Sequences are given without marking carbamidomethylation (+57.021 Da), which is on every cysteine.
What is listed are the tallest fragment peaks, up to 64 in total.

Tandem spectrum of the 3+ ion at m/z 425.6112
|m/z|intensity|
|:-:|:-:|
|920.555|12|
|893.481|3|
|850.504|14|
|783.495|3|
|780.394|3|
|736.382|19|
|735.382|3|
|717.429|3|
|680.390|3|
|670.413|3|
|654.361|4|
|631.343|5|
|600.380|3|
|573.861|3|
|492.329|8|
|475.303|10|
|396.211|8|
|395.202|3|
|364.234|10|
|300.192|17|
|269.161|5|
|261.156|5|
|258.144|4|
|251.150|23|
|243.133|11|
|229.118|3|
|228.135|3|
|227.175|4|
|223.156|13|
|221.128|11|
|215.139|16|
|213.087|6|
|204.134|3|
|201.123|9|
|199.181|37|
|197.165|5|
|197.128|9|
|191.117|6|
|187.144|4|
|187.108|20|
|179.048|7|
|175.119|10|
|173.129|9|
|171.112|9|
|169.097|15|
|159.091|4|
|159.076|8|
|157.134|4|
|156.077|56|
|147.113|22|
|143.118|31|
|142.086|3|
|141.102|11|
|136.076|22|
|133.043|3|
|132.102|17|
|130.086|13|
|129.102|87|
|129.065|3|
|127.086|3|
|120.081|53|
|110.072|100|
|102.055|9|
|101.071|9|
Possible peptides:
* KLIHLEIKPAI (90%)
Monoisotopic mass: 1273.8122 Da; Matched intensity: 23%; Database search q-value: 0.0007; Organism: Mus musculus; Termini: one end was not made by the enzyme
Matched peaks: 110.072 (H immonium) | 132.102 (y1) | 300.192 (y3) | 920.555 (y8) | 475.303 (b4-NH3) | 364.234 (int(LIH)) | 102.055 (E immonium) | 492.329 (b4) | 783.495 (y7) | 670.413 (y6) | 717.429 (b6-NH3) | 573.861 (y10(2+))

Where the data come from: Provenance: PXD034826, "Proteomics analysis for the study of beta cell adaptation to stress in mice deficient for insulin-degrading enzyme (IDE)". Taxon: Mus musculus. The study asks how deficiency of insulin-degrading enzyme (IDE) affects protein homeostasis and the unfolded protein response in pancreatic beta cells. Islets from three IDE knockout and three wild-type non-obese diabetic (NOD) mice were compared by label-free proteomics, each sample injected three times. Experimental condition: strain: NOD; material: pancreatic islets. The enzyme used for digestion was trypsin. The instrument was timsTOF. The peak lists were processed by MaxQuant, which moves fragments of known charge to their 1+ m/z.